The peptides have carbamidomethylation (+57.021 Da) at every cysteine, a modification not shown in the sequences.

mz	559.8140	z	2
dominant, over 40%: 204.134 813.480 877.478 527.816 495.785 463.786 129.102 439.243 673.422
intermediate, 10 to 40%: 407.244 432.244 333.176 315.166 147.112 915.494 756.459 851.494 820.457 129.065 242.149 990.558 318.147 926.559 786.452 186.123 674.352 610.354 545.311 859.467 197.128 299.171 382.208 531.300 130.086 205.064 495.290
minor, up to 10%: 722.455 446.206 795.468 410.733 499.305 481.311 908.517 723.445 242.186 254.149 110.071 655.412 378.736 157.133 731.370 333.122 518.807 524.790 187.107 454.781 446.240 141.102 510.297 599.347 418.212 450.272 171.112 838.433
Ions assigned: y1 +K = 147.112; y2 +G = 204.134; y3 +E = 333.176; y4 +V = 432.244; y6 +LK = 673.422; y7 +M[Oxidation] = 820.457; y7++ = 410.733; y8 +G = 877.478; y8++ = 439.243; y9 +L = 990.558; y9++ = 495.785; y10++ +A = 531.300; b2 +GA = 129.065; b3 +L = 242.149; b4 +G = 299.171; b5 +M[Oxidation] = 446.206; b8 +LKV = 786.452; b9 +E = 915.494; y1-H2O = 129.102; y1-NH3 = 130.086; y2-H2O = 186.123; y2-NH3 = 187.107; y3-H2O = 315.166; y6-H2O = 655.412; y7-CH4SO = 756.459; y7-CH4SO++ = 378.736; y8-CH4SO = 813.480; y8-H2O = 859.467; y8-CH4SO++ = 407.244; y9-CH4SO = 926.559; y9-CH4SO++ = 463.786; y10-CH4SO++ = 499.305; b5-CH4SO = 382.208; b6-CH4SO = 495.290; b8-CH4SO = 722.455; b9-CH4SO = 851.494; b10-CH4SO = 908.517; a5 = 418.212; prec-CH4SO++ = 527.816; internal LG = 171.112; internal GM[Oxidation] = 205.064; internal LK = 242.186; internal LGM[Oxidation] = 318.147; internal GM[Oxidation]LK = 446.240
Candidate peptides:
* GALGM[Oxidation]LKVEGK - 0.99
Modified residues: oxidation on M5; Elemental formula: C48H87N13O15S; Precursor error: -2.8 ppm; Intensity explained: 88%; Source protein: Copper-containing nitrite reductase (Fjoh_2418, A5FH74); Protein positions: 323-333; Organism: Flavobacterium johnsoniae; Measured neutral mass: 1117.613 Da; Stretches of unproven order: L6-K7

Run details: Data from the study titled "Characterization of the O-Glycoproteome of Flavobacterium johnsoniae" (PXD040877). Organism of origin: Flavobacterium johnsoniae UW101. The sample: strain: UW101; extract: SDS-PAGE gel bands, trypsin digest. Enzymatic digestion was performed using trypsin. Instrument = Orbitrap Fusion Lumos.